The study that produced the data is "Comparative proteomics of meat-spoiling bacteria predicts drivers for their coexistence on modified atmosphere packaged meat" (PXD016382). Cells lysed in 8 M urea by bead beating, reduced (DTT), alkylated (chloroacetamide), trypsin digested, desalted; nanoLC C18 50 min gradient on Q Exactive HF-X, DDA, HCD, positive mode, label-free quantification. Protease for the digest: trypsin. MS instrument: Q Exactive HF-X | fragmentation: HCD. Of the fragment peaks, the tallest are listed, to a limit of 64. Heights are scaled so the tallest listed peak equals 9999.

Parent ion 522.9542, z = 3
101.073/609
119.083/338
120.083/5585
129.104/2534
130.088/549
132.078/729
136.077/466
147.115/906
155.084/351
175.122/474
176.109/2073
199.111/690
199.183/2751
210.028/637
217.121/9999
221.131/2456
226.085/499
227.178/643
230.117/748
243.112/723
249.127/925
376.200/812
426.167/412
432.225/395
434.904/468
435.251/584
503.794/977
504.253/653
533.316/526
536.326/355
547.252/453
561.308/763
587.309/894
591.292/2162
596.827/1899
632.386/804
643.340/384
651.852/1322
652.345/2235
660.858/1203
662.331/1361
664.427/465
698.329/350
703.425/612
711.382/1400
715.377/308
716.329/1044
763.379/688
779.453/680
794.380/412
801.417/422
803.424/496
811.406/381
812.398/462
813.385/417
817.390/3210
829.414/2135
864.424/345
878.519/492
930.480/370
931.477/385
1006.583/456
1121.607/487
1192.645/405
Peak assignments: {"y5": 591.292, "y6": 662.331, "y3": 376.200, "b6": 632.386, "y7": 763.379, "b7": 703.425, "Q immonium": 101.073, "b5": 533.316, "y1": 175.122, "Y immonium": 136.077, "y8": 864.424}
Candidate: KLGAYVATTASQSNR
How sure: 90%
Modifications: none
Mass error: +15.7 ppm
Order not shown by the fragments: K1-Y5, S11-Q12, S13-N14
Further peaks fit a co-eluting peptide: FTQADGAVDKFNKK (3+), giving y1 147.115, b2 249.127, y4 536.326, y5 664.427, y6 779.453, y7 878.519, y9 1006.583, y10 1121.607, y11 1192.645